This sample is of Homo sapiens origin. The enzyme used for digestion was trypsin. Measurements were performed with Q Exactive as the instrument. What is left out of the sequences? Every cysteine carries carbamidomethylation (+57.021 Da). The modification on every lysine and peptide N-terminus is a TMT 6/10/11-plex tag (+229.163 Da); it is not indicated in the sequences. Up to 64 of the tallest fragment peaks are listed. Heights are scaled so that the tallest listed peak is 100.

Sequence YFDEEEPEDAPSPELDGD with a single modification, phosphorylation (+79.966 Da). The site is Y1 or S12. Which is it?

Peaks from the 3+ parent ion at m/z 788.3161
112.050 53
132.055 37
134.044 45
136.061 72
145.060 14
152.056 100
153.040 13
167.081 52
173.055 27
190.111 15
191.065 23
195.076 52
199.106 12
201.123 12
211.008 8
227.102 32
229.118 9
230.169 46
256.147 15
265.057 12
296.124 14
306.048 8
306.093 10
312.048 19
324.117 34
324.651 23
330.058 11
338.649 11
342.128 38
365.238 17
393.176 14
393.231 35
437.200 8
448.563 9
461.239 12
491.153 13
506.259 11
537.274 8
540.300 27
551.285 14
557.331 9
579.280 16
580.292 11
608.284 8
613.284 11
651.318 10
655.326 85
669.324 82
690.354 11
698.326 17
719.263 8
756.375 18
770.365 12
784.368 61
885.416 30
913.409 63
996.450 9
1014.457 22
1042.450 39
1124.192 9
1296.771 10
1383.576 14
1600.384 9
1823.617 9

A modification at S12 accounts for b3 at 655.326, b4 at 784.368 and b5 at 913.409, whereas one at Y1 does not. The peptide is YFDEEEPEDAPS[+79.9663]PELDGD; the site is S12.

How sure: 99%
Matched peaks: 655.326 (b3), 913.409 (b5), 784.368 (b4), 230.169 (tag ion), 134.044 (y1), 1042.450 (b6), 342.128 (int. PED), 393.231 (b1), 324.117 (int. PED-H2O), 885.416 (a5), 173.055 (y2-H2O), 540.300 (b2), 191.065 (y2), 1014.457 (a6), 756.375 (a4), 365.238 (a1), 1383.576 (b9), 491.153 (int. PS[+79.9663]PE), 306.093 (y3), 1823.617 (y16), 719.263 (int. PS[+79.9663]PELD)